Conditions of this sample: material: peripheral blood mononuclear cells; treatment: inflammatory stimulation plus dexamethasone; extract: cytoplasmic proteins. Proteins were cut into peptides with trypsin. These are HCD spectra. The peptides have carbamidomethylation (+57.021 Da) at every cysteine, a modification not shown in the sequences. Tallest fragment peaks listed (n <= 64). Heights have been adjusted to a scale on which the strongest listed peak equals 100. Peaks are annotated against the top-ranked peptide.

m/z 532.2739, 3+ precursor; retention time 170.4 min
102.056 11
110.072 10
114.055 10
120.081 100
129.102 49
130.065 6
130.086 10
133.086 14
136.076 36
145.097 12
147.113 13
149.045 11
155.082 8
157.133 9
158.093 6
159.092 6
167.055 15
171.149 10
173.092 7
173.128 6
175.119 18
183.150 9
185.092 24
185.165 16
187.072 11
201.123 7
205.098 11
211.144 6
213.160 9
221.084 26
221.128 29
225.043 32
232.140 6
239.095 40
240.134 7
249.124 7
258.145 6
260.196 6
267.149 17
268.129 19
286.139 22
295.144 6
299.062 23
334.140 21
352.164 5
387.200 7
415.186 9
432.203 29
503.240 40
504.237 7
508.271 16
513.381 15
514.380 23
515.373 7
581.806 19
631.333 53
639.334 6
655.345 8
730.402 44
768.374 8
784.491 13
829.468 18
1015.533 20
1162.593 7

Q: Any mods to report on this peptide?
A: Reportable modification: yes; acetylation on the N-terminus.

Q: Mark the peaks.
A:
ion	m/z
immonium E	102.056
b1	114.055
immonium F	120.081
internal-AT-CO	145.097
internal-AT-H2O	155.082
y1-NH3	158.093
internal-AT	173.092
y1	175.119
b2	185.092
internal-GE	187.072
internal-FG	205.098
internal-TF-CO	221.128
internal-TF	249.124
a3	258.145
internal-FF-CO	267.149
b3-H2O	268.129
b3	286.139
internal-FF	295.144
internal-FGE	334.140
internal-FFG	352.164
y3	432.203
y4	503.240
y9^2	508.271
y10^2	581.806
y5	631.333
y11^2	655.345
y6	730.402
y7	829.468
y9	1015.533
y10	1162.593

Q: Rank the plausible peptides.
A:
* (ac)-AATFFGEVVKAPCR, 99%